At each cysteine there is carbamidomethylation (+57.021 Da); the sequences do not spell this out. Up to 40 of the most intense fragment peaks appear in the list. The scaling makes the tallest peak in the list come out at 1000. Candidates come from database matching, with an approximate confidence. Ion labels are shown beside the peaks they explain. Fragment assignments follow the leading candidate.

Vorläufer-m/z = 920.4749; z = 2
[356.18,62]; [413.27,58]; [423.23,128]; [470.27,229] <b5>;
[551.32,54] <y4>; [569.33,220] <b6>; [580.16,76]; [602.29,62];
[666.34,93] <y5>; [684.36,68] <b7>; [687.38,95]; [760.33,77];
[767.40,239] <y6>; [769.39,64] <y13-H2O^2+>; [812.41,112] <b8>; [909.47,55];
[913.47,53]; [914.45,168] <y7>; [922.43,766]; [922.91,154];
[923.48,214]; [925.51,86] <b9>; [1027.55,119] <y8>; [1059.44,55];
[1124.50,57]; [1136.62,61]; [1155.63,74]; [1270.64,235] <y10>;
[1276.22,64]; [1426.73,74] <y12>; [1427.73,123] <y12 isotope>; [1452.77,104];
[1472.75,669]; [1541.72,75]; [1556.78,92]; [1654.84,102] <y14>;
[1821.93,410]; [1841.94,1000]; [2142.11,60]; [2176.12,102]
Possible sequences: {"ALVEGVDQLFTDYQIK isolated at M+1": "very likely"}
Modified residues: none
Molecular formula: C84H131N19O27
Theoretical neutral mass: 1837.9462 Da
From protein: Complement C5 (C5, P01031)
Location: 1441-1456
Species: Homo sapiens
Neutral mass: 1838.935 Da (M+1 peak)

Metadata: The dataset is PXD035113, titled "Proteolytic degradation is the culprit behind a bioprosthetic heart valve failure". Sample origin: Homo sapiens. The sample was digested using trypsin. For these measurements the instrument was maXis.